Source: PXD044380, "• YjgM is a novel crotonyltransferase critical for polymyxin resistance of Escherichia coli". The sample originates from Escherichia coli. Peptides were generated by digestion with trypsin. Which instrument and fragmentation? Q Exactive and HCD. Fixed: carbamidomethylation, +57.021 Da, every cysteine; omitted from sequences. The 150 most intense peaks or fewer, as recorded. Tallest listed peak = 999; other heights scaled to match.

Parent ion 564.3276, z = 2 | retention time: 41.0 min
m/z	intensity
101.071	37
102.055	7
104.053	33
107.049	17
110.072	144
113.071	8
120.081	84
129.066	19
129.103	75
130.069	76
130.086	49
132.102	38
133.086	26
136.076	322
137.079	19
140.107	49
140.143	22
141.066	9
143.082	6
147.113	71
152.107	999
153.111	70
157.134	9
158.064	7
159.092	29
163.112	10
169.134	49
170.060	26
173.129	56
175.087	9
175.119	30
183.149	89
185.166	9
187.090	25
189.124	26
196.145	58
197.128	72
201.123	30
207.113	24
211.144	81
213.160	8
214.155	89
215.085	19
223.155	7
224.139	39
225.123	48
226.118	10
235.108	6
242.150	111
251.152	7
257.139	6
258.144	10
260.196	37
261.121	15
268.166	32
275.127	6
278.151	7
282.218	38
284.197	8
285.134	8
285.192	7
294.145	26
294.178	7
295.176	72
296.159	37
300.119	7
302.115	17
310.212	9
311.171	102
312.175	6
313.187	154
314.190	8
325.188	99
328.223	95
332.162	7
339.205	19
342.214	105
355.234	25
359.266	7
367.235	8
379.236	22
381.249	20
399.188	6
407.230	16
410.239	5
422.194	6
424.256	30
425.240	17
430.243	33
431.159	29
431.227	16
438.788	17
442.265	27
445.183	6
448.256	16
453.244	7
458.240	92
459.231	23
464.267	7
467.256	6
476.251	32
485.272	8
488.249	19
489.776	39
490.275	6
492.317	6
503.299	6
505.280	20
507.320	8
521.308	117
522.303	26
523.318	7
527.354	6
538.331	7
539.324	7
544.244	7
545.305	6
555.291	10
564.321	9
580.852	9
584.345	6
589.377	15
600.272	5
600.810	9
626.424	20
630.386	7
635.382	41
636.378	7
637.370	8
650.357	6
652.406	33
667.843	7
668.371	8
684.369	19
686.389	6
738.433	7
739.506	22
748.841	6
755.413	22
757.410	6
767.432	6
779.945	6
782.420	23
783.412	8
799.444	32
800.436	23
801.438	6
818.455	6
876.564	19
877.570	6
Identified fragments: a1 = 101.071, y1 = 132.102, Imm-Y = 136.076, Imm-Y iso1 = 137.079, a2 = 214.155, b2-H2O = 224.139, b2-NH3 = 225.123, b2 = 242.150, a3 = 285.192, b3-H2O = 295.176, b3-NH3 = 296.159, y2-H2O = 310.212, b3 = 313.187, b3 iso1 = 314.190, internal PIN = 325.188, y2 = 328.223, internal AYP = 332.162, y3-H2O = 424.256, y3-NH3 = 425.240, y3 = 442.265, a4 = 448.256, b4-H2O = 458.240, b4 = 476.251, internal YPIN = 488.249, b8-H2O++ = 489.776, b8-H2O++ iso1 = 490.275, internal PINK[+68.0262] = 521.308, b5-H2O = 555.291, y5-NH3 = 635.382, y5 = 652.406, b6-H2O = 668.371, b6 = 686.389, b7-H2O = 782.420, b7 = 800.436, b7 iso1 = 801.438
Interpretation: QLAYPINK[+68.0262]L (90%)
Mods: crotonylation on K8
Error: +1.8 ppm
Explained intensity: 33%
Bonds covered: 6 of 8
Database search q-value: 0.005
Source protein: Small ribosomal subunit protein bS6 (rpsF, P0A4D1)
Location: 46-54
Species: Escherichia coli
Precursor neutral mass: 1126.641 Da
Peptide ends: one end was not made by the enzyme